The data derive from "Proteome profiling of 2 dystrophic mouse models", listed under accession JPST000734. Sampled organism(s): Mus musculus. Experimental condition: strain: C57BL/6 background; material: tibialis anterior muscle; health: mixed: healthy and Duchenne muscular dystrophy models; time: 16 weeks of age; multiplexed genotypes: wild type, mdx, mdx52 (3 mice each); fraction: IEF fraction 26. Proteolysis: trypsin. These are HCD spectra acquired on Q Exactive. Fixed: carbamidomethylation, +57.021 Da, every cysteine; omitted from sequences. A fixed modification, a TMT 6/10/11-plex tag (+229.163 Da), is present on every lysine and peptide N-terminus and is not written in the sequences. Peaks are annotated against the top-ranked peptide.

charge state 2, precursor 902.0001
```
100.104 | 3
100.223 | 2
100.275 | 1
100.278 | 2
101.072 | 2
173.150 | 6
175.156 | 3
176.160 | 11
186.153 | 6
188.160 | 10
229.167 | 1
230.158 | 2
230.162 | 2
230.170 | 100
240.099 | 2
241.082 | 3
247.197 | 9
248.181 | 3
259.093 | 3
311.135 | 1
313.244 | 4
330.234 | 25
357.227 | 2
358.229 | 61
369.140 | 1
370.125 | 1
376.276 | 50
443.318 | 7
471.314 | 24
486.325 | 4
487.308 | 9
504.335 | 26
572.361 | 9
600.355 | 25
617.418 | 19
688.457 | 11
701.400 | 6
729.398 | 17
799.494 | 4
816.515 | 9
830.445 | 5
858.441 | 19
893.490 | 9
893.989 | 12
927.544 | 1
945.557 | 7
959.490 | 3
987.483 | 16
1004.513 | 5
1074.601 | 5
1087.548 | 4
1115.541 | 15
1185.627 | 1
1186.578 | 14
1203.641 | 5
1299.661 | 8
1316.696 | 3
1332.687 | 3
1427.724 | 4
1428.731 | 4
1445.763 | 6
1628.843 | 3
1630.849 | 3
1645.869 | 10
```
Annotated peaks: 230.17 -> intact tag; 358.23 -> b1; 376.28 -> y1; 504.34 -> y2; 600.36 -> b3; 330.23 -> a1; 471.31 -> b2; 617.42 -> y3; 858.44 -> b5; 729.40 -> b4; 987.48 -> b6; 1115.54 -> b7; 1186.58 -> b8; 893.99 -> precursor-NH3++ isotope; 688.46 -> y4; 893.49 -> precursor-NH3++; 572.36 -> a3; 487.31 -> y2-NH3; 816.52 -> y5; 1299.66 -> b9; 443.32 -> a2; 945.56 -> y6; 701.40 -> a4; 1445.76 -> y10; 1074.60 -> y7; 1203.64 -> y8; 830.45 -> a5; 1428.73 -> y10-NH3; 486.33 -> y2-H2O; 1087.55 -> a7; 799.49 -> y5-NH3; 1427.72 -> b10; 959.49 -> a6; 241.08 -> internal EE-H2O; 1332.69 -> y9; 259.09 -> internal EE; 101.07 -> Q immonium; 1185.63 -> y8-H2O
Likeliest peptide: QLEEEQ(+0.98)QALQK (99%)
Modifications: deamidation on Q6
Chemical formula: C72[13C]8H133N17[15N]2O27
Calculated monoisotopic mass: 1801.9827 Da
Error: +1.6 ppm
Intensity explained: 85%
Bonds covered: 10 of 10
Protein: Tropomyosin beta chain (Tpm2, P58774)
Position in protein: 38-48
Taxon: Mus musculus
Order not fixed by the main ion series: none